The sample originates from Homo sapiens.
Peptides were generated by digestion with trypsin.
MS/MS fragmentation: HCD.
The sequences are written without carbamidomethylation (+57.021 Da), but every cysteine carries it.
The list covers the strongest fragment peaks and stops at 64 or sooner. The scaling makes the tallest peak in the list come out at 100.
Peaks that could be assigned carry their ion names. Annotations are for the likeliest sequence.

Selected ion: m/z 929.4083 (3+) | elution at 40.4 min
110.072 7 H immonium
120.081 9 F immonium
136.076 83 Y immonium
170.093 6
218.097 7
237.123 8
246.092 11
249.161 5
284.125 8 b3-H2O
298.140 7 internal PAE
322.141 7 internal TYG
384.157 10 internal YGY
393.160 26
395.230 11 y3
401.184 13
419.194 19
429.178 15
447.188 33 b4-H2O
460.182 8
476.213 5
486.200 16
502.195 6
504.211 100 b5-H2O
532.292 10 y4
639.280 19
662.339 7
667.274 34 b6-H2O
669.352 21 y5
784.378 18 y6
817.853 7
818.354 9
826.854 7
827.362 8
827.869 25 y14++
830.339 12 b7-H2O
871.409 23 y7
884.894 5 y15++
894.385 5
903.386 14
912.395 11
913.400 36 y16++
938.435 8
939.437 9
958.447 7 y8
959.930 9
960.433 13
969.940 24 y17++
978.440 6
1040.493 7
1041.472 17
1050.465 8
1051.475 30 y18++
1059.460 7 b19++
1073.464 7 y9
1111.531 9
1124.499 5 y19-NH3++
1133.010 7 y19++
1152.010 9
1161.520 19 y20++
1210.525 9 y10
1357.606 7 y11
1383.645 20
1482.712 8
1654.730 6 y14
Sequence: Q(deam)ATYGYYLGNPAEFHDSSDHHTFK [98%]
Modified residues: deamidation on Q1 | Formula: C126H168N32O41 | Theoretical neutral mass: 2785.2045 Da | Mass error: -0.5 ppm | Intensity explained: 62% | Backbone bonds with an ion: 16 of 23 | From protein: Reticulocalbin-1 (RCN1, Q15293) | Protein positions: 142-165